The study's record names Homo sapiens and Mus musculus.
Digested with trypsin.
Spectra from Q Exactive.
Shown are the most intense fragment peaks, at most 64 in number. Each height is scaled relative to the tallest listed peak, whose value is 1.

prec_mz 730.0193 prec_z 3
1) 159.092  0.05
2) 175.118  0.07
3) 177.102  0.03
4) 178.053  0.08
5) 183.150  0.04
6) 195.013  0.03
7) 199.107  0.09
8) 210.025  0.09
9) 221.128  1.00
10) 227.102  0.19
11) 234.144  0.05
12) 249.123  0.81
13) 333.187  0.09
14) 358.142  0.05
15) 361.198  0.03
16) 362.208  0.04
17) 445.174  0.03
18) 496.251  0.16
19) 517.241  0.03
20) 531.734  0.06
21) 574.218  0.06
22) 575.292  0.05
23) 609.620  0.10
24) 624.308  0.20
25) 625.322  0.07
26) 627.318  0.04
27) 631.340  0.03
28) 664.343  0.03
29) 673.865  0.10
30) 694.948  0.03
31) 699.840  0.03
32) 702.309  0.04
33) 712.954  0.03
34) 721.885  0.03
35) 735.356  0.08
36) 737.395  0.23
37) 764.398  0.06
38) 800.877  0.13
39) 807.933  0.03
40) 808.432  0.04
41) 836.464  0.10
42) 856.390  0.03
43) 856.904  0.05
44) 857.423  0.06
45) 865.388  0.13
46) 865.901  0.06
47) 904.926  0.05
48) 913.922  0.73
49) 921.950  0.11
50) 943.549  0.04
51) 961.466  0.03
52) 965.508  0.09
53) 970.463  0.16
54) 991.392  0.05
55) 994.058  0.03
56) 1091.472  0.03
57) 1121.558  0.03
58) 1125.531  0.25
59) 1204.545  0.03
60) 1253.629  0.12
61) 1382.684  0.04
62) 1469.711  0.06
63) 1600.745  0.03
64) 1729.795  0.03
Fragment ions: 175.118 y1 +R, 333.187 y3 +SA, 496.251 y4 +Y, 624.308 y5 +Q, 737.395 y6 +L, 836.464 y7 +V, 965.508 y8 +E, 1125.531 y9 +C(+57.02), 1253.629 y10 +K, 627.318 y10 2+, 1382.684 y11 +E, 1469.711 y12 +S, 735.356 y12 2+, 1600.745 y13 +M, 800.877 y13 2+, 1729.795 y14 +E, 865.388 y14 2+, 913.922 y15 2+ +P, 609.620 y15 3+, 970.463 y16 2+ +L, 249.123 b2 +TF, 362.208 b3 +L, 856.390 y14-H2O 2+, 904.926 y15-H2O 2+, 961.466 y16-H2O 2+, 221.128 a2, 199.107 int. PE-CO, 227.102 int. PE, 358.142 int. PEM, 445.174 int. PEMS, 517.241 int. KC(+57.02)EV, 574.218 int. PEMSE, 702.309 int. PEMSEK
Interpretation: TFLPEMSEKC(+57.02)EVLQYSAR (firm, 99%)
Chemical formula: C95H150N24O31S2 | Precursor mass error: +0.9 ppm | Matched intensity: 78% | Bond coverage: 15 of 17 | Protein: NADH dehydrogenase [ubiquinone] 1 alpha subcomplex subunit 10, mitochondrial (NDUFA10, O95299) | Position in protein: 244-261 | Neutral mass: 2187.036 Da | Stretches of unproven order: T1-F2, S16-A17